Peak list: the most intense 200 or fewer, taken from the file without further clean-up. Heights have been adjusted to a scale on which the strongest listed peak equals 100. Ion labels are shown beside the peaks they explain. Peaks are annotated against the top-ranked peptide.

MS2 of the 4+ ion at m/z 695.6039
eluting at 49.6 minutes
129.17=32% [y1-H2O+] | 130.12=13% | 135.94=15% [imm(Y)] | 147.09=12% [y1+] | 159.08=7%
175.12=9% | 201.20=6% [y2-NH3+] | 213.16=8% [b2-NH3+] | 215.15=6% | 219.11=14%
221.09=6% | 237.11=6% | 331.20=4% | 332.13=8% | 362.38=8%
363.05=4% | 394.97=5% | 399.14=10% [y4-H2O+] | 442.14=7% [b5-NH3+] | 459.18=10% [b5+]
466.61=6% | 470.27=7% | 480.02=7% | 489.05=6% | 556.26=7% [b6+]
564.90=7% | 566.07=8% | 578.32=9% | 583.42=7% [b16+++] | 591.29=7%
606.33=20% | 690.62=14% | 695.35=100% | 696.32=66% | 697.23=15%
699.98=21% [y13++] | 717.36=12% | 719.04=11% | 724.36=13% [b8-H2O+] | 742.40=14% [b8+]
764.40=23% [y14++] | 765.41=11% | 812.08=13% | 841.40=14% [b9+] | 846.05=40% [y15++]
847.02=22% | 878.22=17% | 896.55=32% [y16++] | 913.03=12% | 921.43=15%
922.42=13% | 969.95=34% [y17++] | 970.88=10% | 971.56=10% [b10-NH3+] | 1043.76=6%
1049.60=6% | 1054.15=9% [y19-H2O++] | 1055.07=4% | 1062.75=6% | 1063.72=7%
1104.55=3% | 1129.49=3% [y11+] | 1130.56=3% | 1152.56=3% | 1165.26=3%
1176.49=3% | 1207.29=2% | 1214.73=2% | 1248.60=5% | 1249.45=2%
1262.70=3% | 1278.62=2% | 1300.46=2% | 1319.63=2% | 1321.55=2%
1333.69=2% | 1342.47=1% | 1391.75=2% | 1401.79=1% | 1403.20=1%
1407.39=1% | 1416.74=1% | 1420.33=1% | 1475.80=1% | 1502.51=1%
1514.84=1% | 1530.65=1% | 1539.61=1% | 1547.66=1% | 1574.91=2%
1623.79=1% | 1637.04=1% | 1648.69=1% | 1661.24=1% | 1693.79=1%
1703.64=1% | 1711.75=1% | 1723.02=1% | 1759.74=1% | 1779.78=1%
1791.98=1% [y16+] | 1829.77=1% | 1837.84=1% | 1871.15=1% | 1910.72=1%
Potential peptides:
#1 KTGGDPVSVFTYEIRPGAEEQTQAAK [very likely, 90%]
Modified residues: none | Theoretical neutral mass: 2778.3824 Da | Intensity explained: 36% | Bond coverage: 11 of 25 | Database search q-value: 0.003 | From protein: N-terminal kinase-like protein (scyl1, Q561M0) | Organism: Xenopus laevis | Residues the ladder does not order: K1-D5, V7-S8, I14-R15, G17-A25

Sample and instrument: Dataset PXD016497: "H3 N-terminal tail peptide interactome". Sample from Xenopus laevis. Sample details: material: egg extract; extract: biotinylated H3.3 N-terminal tail peptide pull-down, streptavidin beads. Digestion of the proteins employed trypsin. Note that the data were acquired on Orbitrap Fusion with HCD fragmentation. Expect fragment mass errors of up to 0.5 m/z.